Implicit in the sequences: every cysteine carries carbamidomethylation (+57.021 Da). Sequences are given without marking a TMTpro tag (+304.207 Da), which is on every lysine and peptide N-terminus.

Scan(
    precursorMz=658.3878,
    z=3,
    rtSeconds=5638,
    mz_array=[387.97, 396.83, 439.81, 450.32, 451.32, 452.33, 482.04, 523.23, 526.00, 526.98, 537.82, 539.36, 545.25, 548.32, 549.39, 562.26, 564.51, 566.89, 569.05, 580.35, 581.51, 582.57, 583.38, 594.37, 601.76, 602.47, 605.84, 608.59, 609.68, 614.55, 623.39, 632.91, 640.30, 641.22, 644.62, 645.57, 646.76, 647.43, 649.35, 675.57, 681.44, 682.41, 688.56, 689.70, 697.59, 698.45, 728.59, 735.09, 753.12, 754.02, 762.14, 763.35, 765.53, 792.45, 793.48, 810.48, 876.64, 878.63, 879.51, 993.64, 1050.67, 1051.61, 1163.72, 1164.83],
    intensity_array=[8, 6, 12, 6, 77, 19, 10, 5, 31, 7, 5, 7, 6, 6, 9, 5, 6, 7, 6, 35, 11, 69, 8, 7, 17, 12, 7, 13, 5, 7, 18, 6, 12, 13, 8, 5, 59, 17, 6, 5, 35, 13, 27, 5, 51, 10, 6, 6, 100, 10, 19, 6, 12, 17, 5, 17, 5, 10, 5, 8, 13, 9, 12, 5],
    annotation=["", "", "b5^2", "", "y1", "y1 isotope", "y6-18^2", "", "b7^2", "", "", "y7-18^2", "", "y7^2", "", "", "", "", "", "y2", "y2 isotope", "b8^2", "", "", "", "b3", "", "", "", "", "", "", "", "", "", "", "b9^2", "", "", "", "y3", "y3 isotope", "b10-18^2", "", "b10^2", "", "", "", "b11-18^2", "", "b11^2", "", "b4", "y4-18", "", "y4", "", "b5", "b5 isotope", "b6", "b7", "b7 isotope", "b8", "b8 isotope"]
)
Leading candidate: ILAYIDGLETEK
Estimated probability: 0.99
Modified residues: only the fixed ones
Elemental formula: C78[13C]14H151N15[15N]4O27
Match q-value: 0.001
Specificity: one end was not made by the enzyme

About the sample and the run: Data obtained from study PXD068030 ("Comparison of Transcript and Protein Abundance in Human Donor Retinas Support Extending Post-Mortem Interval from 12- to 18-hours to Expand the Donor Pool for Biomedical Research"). organism=Homo sapiens. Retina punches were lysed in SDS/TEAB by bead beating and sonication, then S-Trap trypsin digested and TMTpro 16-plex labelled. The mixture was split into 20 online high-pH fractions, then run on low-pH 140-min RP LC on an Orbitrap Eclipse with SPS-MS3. Recorded for this sample: material: retina (macular punch inferior to fovea); mixed in multiplex: post-mortem interval 12 h and 18 h, 7 donors; fraction: high pH fraction 30% acetonitrile. The protein sample was treated with trypsin for digestion. Acquisition: CID on Orbitrap Eclipse. Fragment tolerance: 0.5 m/z.